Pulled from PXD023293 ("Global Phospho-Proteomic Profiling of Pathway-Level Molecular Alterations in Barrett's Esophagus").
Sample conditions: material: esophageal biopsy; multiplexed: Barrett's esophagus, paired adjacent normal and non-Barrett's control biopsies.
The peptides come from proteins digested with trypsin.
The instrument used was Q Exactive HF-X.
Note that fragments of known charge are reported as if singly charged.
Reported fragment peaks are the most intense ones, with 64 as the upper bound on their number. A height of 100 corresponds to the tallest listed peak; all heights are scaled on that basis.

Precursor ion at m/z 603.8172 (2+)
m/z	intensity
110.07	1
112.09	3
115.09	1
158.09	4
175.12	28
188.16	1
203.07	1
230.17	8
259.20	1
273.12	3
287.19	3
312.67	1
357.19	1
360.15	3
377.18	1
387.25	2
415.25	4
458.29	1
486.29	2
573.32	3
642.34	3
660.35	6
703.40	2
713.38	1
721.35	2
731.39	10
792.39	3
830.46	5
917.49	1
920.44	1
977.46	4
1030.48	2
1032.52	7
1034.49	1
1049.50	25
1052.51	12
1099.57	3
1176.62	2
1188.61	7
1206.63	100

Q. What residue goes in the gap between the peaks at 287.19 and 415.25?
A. The two peaks differ by 128.06; this matches glutamine (Q), residue mass 128.06.

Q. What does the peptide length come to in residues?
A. 10 residues long.

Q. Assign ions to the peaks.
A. 175.12 -> y1, 377.18 -> y3, 721.35 -> y7, 792.39 -> y8, 920.44 -> y9, 287.19 -> b1, 415.25 -> b2, 486.29 -> b3, 573.32 -> b4, 660.35 -> b5, 731.39 -> b6, 830.46 -> b7, 917.49 -> b8, 1032.52 -> b9, 158.09 -> y1-NH3, 273.12 -> y2-NH3, 360.15 -> y3-NH3, 642.34 -> b5-H2O, 713.38 -> b6-H2O, 259.20 -> a1, 387.25 -> a2, 458.29 -> a3, 703.40 -> a6, 1206.63 -> p, 112.09 -> imm R-NH3, 230.17 -> whole tag

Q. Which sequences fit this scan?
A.
1) [+229.1629]-GQASSAVSDR	0.99

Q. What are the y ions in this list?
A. y1, y3, y7, y8 and y9.